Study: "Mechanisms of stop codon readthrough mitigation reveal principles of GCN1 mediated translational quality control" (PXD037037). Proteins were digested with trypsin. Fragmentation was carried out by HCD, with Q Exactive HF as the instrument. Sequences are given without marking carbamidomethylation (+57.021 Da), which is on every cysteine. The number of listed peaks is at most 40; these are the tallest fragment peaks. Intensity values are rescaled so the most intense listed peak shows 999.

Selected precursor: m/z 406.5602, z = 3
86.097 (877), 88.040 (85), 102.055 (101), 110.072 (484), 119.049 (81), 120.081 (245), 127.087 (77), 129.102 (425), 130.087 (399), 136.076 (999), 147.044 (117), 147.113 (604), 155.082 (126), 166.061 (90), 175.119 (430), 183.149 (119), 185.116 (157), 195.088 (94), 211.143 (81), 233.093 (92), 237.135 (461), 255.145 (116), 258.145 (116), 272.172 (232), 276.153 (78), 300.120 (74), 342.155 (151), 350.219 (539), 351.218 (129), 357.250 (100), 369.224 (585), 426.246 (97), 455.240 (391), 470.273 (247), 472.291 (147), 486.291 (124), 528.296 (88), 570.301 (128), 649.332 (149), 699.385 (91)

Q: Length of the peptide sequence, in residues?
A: Its length is 11 residues.

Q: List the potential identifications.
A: VHIPSDVTPPR
Probability correct: 0.99
Not ruled out: none found

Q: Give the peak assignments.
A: y1 +R = 175.119; y2 +P = 272.172; y3 +P = 369.224; y3(2+) = 185.116; y4 +T = 470.273; b2 +VH = 237.135; b3 +I = 350.219; b6 +PSD = 649.332; y2-NH3 = 255.145; int(IP-CO) = 183.149; int(IP) = 211.143; int(PSD) = 300.120; imm. L/I = 86.097; imm. D = 88.040; imm. H = 110.072

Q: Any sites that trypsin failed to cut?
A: Missed sites: 0.

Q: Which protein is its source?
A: Na(+)/H(+) exchange regulatory cofactor-like protein nrfl-1 (nrfl-1, G5EDM4, Caenorhabditis elegans), residues 2 to 12.